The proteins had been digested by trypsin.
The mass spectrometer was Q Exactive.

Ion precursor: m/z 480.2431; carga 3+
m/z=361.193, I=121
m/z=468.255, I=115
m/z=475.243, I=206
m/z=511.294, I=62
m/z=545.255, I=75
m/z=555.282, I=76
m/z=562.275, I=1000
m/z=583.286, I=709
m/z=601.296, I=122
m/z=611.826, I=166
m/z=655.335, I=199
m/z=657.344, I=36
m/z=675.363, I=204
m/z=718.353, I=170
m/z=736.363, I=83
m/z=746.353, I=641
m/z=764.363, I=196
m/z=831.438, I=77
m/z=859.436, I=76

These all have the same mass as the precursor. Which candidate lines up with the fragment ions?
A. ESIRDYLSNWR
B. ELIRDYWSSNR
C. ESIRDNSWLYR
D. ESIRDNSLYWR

A (ESIRDYLSNWR).

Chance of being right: 0.99
Ion assignments:
y4	562.275
b5-H2O	583.286
b6-H2O	746.353
y3	475.243
y5	675.363
y10^2	655.335
b6	764.363
y9^2	611.826
b5	601.296
y2	361.193
b4-H2O	468.255
a6	736.363
b7-H2O	859.436
y8^2	555.282
y4-NH3	545.255
y5-H2O	657.344